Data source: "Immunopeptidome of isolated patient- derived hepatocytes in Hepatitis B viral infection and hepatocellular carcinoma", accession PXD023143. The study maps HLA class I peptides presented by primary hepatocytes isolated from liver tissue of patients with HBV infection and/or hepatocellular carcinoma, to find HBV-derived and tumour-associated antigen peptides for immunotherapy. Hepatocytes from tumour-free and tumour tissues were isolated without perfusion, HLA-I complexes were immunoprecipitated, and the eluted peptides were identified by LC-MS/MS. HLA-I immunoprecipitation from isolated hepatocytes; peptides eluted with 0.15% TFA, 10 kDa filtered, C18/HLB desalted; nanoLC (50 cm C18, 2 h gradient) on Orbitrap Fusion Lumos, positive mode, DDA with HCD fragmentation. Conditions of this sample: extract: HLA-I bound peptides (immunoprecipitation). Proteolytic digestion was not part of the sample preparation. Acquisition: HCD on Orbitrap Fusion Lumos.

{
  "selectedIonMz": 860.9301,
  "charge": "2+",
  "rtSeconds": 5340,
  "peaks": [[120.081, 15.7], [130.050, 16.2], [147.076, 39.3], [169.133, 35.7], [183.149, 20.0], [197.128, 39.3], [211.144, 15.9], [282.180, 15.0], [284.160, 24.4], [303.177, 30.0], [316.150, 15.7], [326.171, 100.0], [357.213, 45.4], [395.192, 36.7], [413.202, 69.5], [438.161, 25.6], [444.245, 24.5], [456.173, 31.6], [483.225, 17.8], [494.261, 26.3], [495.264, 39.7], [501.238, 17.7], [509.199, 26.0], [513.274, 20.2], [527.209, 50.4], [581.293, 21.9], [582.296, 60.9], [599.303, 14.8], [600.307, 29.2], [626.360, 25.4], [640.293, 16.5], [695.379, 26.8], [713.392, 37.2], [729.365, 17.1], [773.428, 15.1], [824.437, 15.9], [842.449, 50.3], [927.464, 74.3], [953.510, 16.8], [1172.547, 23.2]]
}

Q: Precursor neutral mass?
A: The value is 1719.846 Da, the product of (m/z − 1.00728) and 2.

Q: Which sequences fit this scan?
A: [Gln->pyro-Glu]-QNTEALQSKFFSPLQ, probability 0.99

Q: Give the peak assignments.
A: 147.08: y1 | 357.21: y3 | 444.25: y4 | 953.51: y8 | 456.17: b4 | 527.21: b5 | 640.29: b6 | 130.05: y1-NH3 | 438.16: b4-H2O | 509.20: b5-H2O | 120.08: immonium F

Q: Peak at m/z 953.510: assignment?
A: The peak at m/z 953.510 is y8: the last 8 residues (SKFFSPLQ), charge 1+.

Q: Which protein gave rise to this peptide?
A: 2,4-dienoyl-CoA reductase [(3E)-enoyl-CoA-producing], mitochondrial (DECR1, Q16698), residues 34 to 48.

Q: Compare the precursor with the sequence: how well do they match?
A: The deviation from the calculated m/z of 860.9307 is -0.7 ppm.

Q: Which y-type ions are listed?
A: y1, y3, y4 and y8.